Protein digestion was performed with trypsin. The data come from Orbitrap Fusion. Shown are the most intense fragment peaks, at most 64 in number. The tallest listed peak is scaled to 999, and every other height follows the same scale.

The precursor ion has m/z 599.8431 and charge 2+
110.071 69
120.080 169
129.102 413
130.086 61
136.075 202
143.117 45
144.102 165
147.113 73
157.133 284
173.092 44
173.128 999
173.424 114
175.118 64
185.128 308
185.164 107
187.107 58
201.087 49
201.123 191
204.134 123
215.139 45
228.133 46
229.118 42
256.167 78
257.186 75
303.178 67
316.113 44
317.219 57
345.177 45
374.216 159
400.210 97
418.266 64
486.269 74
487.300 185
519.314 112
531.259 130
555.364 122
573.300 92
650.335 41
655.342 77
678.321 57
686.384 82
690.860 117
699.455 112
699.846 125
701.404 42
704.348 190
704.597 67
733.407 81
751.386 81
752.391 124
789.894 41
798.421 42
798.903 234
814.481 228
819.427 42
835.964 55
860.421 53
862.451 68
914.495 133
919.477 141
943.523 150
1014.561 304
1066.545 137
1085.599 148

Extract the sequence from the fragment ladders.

The precursor at m/z 599.8431 with charge 2+ has a neutral mass of 1197.672 Da.

y series (read from the C-terminus; start 19.018, water plus a proton):
y1 175.118: +156.100 = R
y? 303.178: +128.060 = a gap (could be Q, or A + G, in either order)
y? 374.216: +71.038 = A
y? 487.300: +113.084 = L/I
y? 699.455: +212.155 = a gap (could be L/I + V, in either order)
y? 814.481: +115.026 = D
y? 943.523: +129.042 = E
y? 1014.561: +71.038 = A
y? 1085.599: +71.038 = A
Last y -> MH+ (whole peptide): 113.08 = L/I

b series read N-terminus first; origin at a proton (1.007):
b2 185.128: +184.121 = a gap (could be A + L/I, in either order)
b3 256.167: +71.039 = A

Result: LAAED<212.155>LA<128.060>R, incomplete where a mass is shown. L = Leu or Ile.

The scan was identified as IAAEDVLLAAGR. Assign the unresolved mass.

- VL: calculated 212.152, observed 212.155
- AG: calculated 128.059, observed 128.060
Peptide mass: 1197.672 Da (calculated).

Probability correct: 0.99
Explained peaks:
b_2 185.128
y_10 1014.561
a_2 157.133
y_8 814.481
y_5 487.300
y_4 374.216
y_9 943.523
y_11 1085.599
y_7 699.455
b_3 256.167
y_3 303.178
y_1 175.118
internal AED 316.113
Another precursor seems to contribute: SISEKWFGEDVTTIGK [z=3] - y_1 147.113, b_2 201.123, y_2 204.134, y_3 317.219, y_4 418.266, y_5 519.314, y_7 733.407, y_8 862.451, y_9 919.477, y_10 1066.545